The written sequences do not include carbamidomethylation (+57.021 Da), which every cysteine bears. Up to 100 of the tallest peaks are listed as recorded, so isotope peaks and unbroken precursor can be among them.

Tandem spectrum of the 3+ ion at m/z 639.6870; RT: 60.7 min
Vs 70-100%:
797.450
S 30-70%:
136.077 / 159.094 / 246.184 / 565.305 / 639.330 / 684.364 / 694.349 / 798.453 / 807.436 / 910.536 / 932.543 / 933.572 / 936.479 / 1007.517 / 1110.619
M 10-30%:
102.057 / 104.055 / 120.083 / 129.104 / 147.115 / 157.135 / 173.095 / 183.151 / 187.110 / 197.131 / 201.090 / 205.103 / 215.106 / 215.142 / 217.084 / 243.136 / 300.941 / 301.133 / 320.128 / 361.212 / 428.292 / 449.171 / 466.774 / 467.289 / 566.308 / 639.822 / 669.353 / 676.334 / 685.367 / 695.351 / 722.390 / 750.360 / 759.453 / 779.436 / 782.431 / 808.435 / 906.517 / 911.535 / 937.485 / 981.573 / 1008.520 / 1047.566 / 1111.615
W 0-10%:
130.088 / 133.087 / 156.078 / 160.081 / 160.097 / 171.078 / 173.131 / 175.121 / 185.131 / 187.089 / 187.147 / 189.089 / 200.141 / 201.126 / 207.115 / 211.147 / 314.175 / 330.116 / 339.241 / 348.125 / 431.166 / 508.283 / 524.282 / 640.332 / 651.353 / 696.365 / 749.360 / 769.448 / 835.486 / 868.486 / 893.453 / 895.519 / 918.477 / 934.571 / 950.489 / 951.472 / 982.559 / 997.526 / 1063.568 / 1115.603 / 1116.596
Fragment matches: 147.12 = y1, 246.18 = y2, 361.21 = y3, 508.28 = y4, 565.31 = y5, 694.35 = y6, 807.44 = y7, 936.48 = y8, 1007.52 = y9, 339.24 = b3, 684.36 = b6, 797.45 = b7, 910.54 = b8, 981.57 = b9, 1110.62 = b10, 129.10 = y1-H2O, 130.09 = y1-NH3, 676.33 = y6-H2O, 918.48 = y8-H2O, 779.44 = b7-H2O, 157.14 = int. IA-CO, 173.10 = int. AE-CO, 173.13 = int. IS-CO, 183.15 = int. PI-CO, 185.13 = int. IA, 187.11 = int. DV-CO, 189.09 = int. SE-CO, 201.09 = int. AE, 201.13 = int. IS, 211.15 = int. PI, 215.11 = int. DV, 215.14 = int. EL-CO, 217.08 = int. SE, 243.14 = int. EL, 314.18 = int. IAE, 320.13 = int. GFD, 449.17 = int. EGFD, 669.35 = int. PISEEL, 102.06 = E immonium, 120.08 = F immonium, 566.31 = y5 13C, 685.37 = b6 13C, 695.35 = y6 13C, 798.45 = b7 13C, 808.44 = y7 13C, 911.54 = b8 13C, 937.49 = y8 13C, 1008.52 = y9 13C, 1111.62 = b10 13C
Possible identities:
#1 KPISEELIAEIEGFDVK (confidence 99%)
Chemical formula: C87H141N19O29
Calculated mass: 1916.0143 Da
Precursor mass error: +13.0 ppm
Explained intensity: 62%
Backbone bonds with an ion: 12 of 16

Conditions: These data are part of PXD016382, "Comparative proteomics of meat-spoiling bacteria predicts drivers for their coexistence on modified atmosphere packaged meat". Sample conditions: material: bacterial cells; medium: meat simulation medium; time: exponential growth phase. Digestion was done with trypsin. Data were collected with HCD fragmentation on Q Exactive HF-X.